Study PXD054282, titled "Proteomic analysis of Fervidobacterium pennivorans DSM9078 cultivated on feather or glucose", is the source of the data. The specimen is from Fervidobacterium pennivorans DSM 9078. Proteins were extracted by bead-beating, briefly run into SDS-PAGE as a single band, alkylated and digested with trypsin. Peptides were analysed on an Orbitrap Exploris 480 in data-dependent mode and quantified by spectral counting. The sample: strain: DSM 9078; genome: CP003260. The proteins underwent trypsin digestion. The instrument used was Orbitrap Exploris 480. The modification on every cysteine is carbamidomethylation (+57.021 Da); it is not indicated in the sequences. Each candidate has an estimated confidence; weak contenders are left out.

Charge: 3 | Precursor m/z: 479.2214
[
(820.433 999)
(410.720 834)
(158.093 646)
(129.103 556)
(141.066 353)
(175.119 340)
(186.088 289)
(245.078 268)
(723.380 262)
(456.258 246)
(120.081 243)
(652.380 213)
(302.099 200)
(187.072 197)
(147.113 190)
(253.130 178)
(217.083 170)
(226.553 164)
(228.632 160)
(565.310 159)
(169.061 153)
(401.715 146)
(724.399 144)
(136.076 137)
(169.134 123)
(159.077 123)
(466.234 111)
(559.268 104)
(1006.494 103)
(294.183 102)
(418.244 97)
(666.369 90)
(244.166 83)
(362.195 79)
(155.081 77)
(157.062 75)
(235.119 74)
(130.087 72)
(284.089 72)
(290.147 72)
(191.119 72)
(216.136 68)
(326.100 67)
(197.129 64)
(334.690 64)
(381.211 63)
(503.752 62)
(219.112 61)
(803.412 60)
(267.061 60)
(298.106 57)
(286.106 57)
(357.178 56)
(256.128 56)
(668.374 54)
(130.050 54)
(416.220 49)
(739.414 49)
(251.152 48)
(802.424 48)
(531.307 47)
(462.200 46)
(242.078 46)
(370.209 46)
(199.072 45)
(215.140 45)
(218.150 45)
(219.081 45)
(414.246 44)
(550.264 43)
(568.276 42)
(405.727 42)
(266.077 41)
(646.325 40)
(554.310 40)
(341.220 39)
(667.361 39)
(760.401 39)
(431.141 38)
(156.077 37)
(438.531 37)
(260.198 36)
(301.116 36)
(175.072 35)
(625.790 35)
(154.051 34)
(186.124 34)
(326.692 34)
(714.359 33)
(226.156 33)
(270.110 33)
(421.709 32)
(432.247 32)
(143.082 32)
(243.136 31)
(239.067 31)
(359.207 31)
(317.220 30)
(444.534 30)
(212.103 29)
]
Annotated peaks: 120.081 imm(F), 141.066 internal-GT-H2O, 155.081 internal-PG, 158.093 a2+, 159.077 internal-GT, 169.061 b2-NH3+, 175.119 y1+, 186.088 b2+, 187.072 internal-AD, 217.083 internal-DE-CO, 245.078 internal-DE, 256.128 internal-PGT, 284.089 b3-NH3+, 290.147 y2+, 301.116 b3+, 302.099 internal-DEG, 362.195 y6++, 401.715 y7-H2O++, 410.720 y7++, 418.244 y3+, 431.141 internal-DEGE, 466.234 y8-H2O++, 503.752 y9++, 559.268 y10-H2O++, 565.310 y4+, 568.276 y10++, 625.790 y11++, 646.325 internal-PGTFKD, 723.380 y6+, 802.424 y7-H2O+, 803.412 y7-NH3+, 820.433 y7+, 1006.494 y9+
Interpretation: NADEGEPGTFKDR (confidence 0.99)
PTMs: none
Chemical formula: C59H90N18O24
Error: +3.4 ppm
Matched intensity: 57%
Bond coverage: 9 of 12
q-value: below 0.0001
Protein: NADH:ubiquinone oxidoreductase, NADH-binding (51 kD) subunit (Ferpe_1116, H9UCH4)
Species: Fervidobacterium pennivorans
Order not shown by the fragments: N1-A2, G5-E6, G8-T9